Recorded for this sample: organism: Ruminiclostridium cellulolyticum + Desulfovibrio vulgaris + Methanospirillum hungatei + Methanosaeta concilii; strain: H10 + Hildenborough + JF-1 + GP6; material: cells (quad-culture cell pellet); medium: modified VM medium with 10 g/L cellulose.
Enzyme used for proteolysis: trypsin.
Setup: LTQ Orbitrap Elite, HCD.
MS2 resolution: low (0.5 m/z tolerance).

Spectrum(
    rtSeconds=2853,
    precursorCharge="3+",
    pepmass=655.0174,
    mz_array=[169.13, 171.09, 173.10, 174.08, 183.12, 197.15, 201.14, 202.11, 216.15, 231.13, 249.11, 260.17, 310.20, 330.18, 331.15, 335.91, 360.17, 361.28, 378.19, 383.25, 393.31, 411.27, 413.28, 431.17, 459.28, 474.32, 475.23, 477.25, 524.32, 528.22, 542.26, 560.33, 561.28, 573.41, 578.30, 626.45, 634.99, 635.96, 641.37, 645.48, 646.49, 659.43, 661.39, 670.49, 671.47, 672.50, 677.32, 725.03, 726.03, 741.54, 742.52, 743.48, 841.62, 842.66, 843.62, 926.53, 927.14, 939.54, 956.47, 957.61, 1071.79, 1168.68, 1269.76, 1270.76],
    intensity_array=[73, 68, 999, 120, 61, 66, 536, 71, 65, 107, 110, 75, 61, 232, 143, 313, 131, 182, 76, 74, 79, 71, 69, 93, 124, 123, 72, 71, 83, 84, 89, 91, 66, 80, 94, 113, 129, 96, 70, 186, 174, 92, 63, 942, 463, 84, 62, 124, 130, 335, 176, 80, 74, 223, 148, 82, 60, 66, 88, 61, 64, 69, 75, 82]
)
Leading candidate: TVEFTVTNDNTAPVLTLK
Assignment confidence: 0.99
Mods: none
Calculated mass: 1962.0310 Da
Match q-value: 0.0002
Protein: SLH domain-containing protein (Ccel_3398, B8I1Q1)
Location: 414-431
Taxon: Ruminiclostridium cellulolyticum
Neutral mass: 1962.030 Da
Order not fixed by the main ion series: T1-V2, T7-D9, L17-K18
Annotated peaks:
* 260.17 = y2
* 361.28 = y3
* 474.32 = y4
* 573.41 = y5
* 670.49 = y6
* 335.91 = y6^2
* 741.54 = y7
* 842.66 = y8
* 956.47 = y9
* 201.14 = b2
* 330.18 = b3
* 477.25 = b4
* 578.30 = b5
* 677.32 = b6
* 939.54 = y9-17
* 1168.68 = y11-17
* 1269.76 = y12-17
* 634.99 = y12-18^2
* 183.12 = b2-18
* 459.28 = b4-18
* 560.33 = b5-18
* 659.43 = b6-18
* 173.10 = a2
* 671.47 = y6 isotope
* 742.52 = y7 isotope
* 843.62 = y8 isotope
* 957.61 = y9 isotope